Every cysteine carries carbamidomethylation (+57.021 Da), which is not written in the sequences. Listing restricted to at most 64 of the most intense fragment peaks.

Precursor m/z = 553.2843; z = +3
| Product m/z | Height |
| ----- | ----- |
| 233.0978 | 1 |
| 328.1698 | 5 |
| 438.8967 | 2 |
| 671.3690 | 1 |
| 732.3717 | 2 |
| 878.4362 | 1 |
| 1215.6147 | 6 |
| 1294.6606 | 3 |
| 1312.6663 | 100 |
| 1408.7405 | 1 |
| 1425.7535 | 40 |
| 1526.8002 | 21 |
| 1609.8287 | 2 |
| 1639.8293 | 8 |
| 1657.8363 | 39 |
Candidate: MTLPSENK[+86.0368]HVYPR (confidence 40%) / none of these (confidence 60%)
Measured neutral mass: 1656.831 Da
Assignments: 233.0978 b2; 328.1698 b3-H2O; 671.3690 y5; 1215.6147 y9; 1294.6606 y10-H2O; 1312.6663 y10; 1425.7535 y11; 1526.8002 y12; 1657.8363 precursor

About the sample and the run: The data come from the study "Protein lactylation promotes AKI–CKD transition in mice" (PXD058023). Taxon: Mus musculus. The sample: material: kidney. Proteins were proteolysed with trypsin. Analysis was carried out on timsTOF Pro. These are deconvoluted peaks, so an ion of higher charge, the precursor included, can appear at its 1+ m/z.